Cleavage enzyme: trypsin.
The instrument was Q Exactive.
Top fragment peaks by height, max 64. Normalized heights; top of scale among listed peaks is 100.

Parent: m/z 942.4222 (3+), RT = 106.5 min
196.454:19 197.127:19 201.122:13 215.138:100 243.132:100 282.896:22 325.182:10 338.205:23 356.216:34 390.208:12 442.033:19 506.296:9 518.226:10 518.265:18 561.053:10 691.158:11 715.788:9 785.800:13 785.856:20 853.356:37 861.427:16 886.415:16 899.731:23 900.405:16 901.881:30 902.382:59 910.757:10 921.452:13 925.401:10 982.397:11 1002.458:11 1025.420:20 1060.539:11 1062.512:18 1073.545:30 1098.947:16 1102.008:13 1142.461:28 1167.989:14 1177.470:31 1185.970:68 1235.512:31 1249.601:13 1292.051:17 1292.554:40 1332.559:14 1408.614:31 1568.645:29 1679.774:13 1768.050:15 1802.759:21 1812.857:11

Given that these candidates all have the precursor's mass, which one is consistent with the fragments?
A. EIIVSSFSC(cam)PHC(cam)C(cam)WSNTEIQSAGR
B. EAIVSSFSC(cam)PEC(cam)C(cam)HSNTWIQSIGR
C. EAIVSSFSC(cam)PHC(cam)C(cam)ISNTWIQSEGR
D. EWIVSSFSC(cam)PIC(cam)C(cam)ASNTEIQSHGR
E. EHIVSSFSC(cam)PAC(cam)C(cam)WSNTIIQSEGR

EIIVSSFSC(cam)PHC(cam)C(cam)WSNTEIQSAGR, labeled A.

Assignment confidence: 99%
Assignments: a2+ (215.138), b2+ (243.132), b3-H2O+ (338.205), b3+ (356.216), y4+ (390.208), y5+ (518.265), y14++ (853.356), y15++ (901.881), y15++ iso1 (902.382), y17++ (1025.420), y10+ (1062.512), y18++ (1098.947), y19++ (1142.461), y20-NH3++ (1177.470), y20++ (1185.970), y21++ (1235.512), y22++ (1292.051), y22++ iso1 (1292.554), y12+ (1408.614), y13+ (1568.645), y15+ (1802.759)